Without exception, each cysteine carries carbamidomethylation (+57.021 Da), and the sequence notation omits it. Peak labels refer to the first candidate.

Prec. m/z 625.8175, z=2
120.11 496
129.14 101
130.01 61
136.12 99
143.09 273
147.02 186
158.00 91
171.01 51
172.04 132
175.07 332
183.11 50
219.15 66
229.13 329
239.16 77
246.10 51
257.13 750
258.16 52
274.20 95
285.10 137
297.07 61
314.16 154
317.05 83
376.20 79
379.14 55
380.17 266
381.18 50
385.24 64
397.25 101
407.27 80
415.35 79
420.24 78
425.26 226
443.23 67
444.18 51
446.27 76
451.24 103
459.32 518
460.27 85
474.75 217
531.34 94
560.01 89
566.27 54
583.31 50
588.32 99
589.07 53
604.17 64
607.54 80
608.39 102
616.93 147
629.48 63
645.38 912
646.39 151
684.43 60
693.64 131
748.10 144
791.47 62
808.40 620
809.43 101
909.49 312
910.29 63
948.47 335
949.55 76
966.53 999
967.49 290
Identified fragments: 136.12 Imm-Y, 172.04 b3, 175.07 y1, 257.13 a4 or y2-NH3, 274.20 y2, 285.10 b4, 314.16 a5, 385.24 y3-NH3, 425.26 b6-H2O, 443.23 b6, 446.27 y7-H2O^2+, 459.32 y4, 460.27 y4 isotope, 474.75 y8-H2O^2+, 531.34 y9-H2O^2+, 588.32 b7-H2O, 616.93 parent-H2O^2+, 645.38 y5, 646.39 y5 isotope, 791.47 y6-NH3, 808.40 y6, 809.43 y6 isotope, 909.49 y7, 910.29 y7 isotope, 966.53 y8, 967.49 y8 isotope
Top hit: GGGIGTYWGQVR - 99%
PTMs: none
Calculated monoisotopic mass: 1249.6204 Da
Error: +0.1 ppm
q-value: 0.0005
Source protein: Ribonucleoside-diphosphate reductase (N4G62_02235, A0ABU5LLQ5)
Location: 141-152
Observed mass: 1249.620 Da
Residues the ladder does not order: G9-Q10

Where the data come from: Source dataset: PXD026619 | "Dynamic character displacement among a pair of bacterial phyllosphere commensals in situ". Organisms in this study: Rhizobium sp. Leaf68 and Sphingomonas sp. Leaf257. The digestion used trypsin. Measured on Orbitrap Fusion (HCD). Fragments were measured at unit resolution, so match them within 0.5 m/z.